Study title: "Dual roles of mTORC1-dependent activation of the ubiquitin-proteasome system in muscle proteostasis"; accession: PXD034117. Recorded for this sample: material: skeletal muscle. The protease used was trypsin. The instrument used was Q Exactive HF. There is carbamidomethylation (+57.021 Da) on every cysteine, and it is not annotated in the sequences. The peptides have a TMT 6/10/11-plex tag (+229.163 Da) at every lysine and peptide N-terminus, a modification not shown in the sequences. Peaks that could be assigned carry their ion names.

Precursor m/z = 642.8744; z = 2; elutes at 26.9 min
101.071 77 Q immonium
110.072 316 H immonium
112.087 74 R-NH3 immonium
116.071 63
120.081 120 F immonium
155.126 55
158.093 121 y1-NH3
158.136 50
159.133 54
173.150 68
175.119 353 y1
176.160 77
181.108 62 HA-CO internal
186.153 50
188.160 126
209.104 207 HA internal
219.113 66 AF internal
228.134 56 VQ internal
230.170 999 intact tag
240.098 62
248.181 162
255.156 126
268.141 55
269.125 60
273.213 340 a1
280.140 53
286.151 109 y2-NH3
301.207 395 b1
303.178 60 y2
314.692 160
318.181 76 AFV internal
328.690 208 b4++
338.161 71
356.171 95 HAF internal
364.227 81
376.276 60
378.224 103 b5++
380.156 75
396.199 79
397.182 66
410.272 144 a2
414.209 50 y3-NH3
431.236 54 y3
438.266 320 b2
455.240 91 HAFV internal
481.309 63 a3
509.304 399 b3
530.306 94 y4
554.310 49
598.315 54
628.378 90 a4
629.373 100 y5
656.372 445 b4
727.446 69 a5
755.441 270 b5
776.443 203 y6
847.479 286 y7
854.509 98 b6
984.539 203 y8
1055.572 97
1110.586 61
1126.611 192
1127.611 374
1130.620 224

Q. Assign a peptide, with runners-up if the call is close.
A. AHAFVVQQR (near certain, 99%)